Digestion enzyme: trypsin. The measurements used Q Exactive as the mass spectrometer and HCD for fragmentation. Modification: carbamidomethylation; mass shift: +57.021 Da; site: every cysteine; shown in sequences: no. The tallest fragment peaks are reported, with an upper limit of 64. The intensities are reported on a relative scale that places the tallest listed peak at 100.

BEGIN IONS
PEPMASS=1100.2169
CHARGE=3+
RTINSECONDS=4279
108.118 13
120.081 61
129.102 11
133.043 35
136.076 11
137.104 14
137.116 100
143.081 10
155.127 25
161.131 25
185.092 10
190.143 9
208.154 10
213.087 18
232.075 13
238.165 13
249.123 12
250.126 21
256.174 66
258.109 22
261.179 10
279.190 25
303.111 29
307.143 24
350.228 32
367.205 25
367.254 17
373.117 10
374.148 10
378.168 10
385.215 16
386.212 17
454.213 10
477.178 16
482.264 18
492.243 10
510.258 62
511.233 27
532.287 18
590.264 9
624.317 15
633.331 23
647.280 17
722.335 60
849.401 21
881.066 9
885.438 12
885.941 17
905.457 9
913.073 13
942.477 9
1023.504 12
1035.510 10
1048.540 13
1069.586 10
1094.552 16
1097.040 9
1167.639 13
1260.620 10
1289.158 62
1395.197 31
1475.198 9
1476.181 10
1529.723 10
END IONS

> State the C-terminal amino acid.
K = lysine.

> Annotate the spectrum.
y1 = 155.13, y2 = 256.17, y3 = 385.22, y4 = 532.29, y5 = 633.33, y7 = 849.40, y9 = 1035.51, y22++ = 1289.16, y24++ = 1395.20, y25++ = 1475.20, b2 = 208.15, b3 = 279.19, b4 = 350.23, b5 = 510.26, b7 = 722.34, b16++ = 885.44, b18++ = 1023.50, b19++ = 1097.04, y1-H2O = 137.12, y2-H2O = 238.17, y3-H2O = 367.21, b2-H2O = 190.14, b3-H2O = 261.18, b5-H2O = 492.24, b23-NH3++ = 1260.62, a5 = 482.26, precursor-NH3+++ = 1094.55, int(AA) = 143.08, int(PS) = 185.09, int(PD) = 213.09, int(AC) = 232.08, int(TF) = 249.12, int(AAC) = 303.11, int(CPD) = 373.12, int(AAAC) = 374.15, int(ETF) = 378.17, immonium F = 120.08, immonium C(cam) = 133.04, immonium Y = 136.08, b16++ M+1 = 885.94

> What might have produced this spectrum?
K[Label:13C(6)15N(2)]AAACPDPSLSVWR[Label:13C(6)15N(4)]PDIYFASVSETFETK[Label:13C(6)15N(2)]
Estimated probability: 0.99